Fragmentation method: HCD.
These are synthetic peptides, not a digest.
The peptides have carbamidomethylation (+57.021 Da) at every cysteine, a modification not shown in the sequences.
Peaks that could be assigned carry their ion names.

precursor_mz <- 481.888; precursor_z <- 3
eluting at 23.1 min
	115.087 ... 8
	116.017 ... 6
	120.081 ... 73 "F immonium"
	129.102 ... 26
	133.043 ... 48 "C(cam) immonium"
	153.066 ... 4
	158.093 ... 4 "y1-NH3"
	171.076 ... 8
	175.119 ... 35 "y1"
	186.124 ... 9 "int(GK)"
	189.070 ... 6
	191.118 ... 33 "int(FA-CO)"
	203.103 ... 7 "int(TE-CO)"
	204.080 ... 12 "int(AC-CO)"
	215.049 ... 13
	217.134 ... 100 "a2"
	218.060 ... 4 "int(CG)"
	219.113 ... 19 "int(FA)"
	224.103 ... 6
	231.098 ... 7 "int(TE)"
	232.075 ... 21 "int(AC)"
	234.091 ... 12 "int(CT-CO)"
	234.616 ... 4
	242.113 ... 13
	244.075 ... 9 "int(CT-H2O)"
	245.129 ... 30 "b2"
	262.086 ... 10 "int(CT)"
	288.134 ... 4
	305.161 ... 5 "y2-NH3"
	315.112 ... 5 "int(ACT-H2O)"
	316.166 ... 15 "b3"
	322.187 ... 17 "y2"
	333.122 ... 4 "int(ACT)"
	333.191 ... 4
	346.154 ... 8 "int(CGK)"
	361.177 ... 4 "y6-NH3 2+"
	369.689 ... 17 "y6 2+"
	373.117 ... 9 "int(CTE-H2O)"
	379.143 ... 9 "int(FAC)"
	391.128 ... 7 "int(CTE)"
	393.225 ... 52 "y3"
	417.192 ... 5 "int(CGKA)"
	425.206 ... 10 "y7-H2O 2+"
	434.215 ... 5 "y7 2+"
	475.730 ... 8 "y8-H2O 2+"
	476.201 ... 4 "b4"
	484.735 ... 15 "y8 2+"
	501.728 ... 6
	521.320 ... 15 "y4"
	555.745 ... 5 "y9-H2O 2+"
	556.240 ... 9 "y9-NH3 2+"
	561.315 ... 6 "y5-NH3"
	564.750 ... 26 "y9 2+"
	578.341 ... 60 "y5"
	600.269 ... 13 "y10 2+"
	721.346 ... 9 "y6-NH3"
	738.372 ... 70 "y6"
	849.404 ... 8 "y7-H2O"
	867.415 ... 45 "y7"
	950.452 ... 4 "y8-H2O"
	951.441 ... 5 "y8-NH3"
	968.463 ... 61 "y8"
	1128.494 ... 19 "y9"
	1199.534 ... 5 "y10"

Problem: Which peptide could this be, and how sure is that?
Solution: PFACTECGKAFR
P(correct): 99%

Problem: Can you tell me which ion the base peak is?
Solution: The ion a2 accounts for m/z 217.134: the first 2 residues (PF), charge 1+, minus CO.

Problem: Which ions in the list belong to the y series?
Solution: y1, y2, y3, y4, y5, y6, y7, y8, y9 and y10.

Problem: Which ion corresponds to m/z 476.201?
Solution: The peak at m/z 476.201 comes from b4, that is, the first 4 residues (PFAC), charge 1+.

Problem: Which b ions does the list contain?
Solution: b2, b3 and b4.